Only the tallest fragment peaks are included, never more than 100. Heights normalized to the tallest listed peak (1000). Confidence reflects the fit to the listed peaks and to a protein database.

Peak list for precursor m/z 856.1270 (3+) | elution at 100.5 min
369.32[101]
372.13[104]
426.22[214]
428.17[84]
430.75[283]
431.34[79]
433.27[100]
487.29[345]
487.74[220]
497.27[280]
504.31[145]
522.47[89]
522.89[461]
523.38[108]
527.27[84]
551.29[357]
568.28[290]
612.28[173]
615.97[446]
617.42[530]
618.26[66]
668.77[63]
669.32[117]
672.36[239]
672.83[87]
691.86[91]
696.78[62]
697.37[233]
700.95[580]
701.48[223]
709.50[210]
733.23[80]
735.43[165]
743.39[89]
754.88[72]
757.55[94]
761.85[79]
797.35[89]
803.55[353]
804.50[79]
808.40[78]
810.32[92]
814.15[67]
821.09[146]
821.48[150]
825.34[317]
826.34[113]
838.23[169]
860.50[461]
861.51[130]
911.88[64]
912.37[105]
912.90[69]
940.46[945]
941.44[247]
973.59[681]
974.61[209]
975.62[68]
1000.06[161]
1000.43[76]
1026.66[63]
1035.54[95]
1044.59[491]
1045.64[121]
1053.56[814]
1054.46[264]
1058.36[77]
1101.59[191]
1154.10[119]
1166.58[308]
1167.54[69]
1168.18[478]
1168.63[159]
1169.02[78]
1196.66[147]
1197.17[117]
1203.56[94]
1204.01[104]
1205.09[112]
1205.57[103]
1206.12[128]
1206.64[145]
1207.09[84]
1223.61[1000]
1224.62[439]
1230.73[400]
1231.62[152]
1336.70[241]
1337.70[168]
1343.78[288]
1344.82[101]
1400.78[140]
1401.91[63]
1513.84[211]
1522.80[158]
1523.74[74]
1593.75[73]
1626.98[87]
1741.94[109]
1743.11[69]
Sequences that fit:
1. [TMTpro]-QALWGLAGELGLIDQEAAGHGR	0.99
PTMs: a TMTpro tag on the N-terminus
Calculated mass: 2565.3624 Da
Bond coverage: 21 of 21
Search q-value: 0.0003
Taxon: Streptomyces formicae
Measured neutral mass: 2565.359 Da
Residues whose order the peaks leave open: none
Interpreted peaks:
1223.61,y12
940.46,y9
1053.56,y10
973.59,b6
700.95,b11++
617.42,b3
1044.59,b7
1168.18,b20++
860.50,b5
522.89,b7++
615.97,b9++
1224.62,y12 isotope
1230.73,b9
551.29,y6-NH3 or b8++
803.55,b4
487.29,b2-NH3 or b6++
825.34,y8
1166.58,y11
568.28,y6
1343.78,b10
497.27,y5
1054.46,y10 isotope
941.44,y9 isotope
1336.70,y13
697.37,y7
426.22,y4
1513.84,b12
974.61,b6 isotope
1101.59,b8
612.28,y12++
1337.70,y13 isotope
1000.06,b16++
1522.80,y15
1231.62,b9 isotope
1196.66,b21++
504.31,b2
1206.64,y12-NH3
1400.78,b11
861.51,b5 isotope
1045.64,b7 isotope
669.32,y13++
826.34,y8 isotope
1741.94,b14
1205.57,y12-H2O
369.32,y3
1344.82,b10 isotope
433.27,b1
1035.54,b17++ or y10-H2O
757.55,b12++
691.86,b11-H2O++
797.35,y16++
1626.98,b13
527.27,y10++
804.50,b4 isotope
761.85,y15++
808.40,y8-NH3
1523.74,y15 isotope
1593.75,y16
1743.11,b14 isotope
1167.54,y11 isotope
814.15,b13++
618.26,b3 isotope
1401.91,b11 isotope

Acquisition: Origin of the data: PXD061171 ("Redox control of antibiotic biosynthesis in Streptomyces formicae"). Taxon: Streptomyces formicae. Conditions of this sample: material: whole-cell biomass; medium: SFM agar; time: 5 days growth. Enzymatic digestion was performed using trypsin. Instrument: Orbitrap Eclipse, CID. Expect fragment mass errors of up to 0.5 m/z.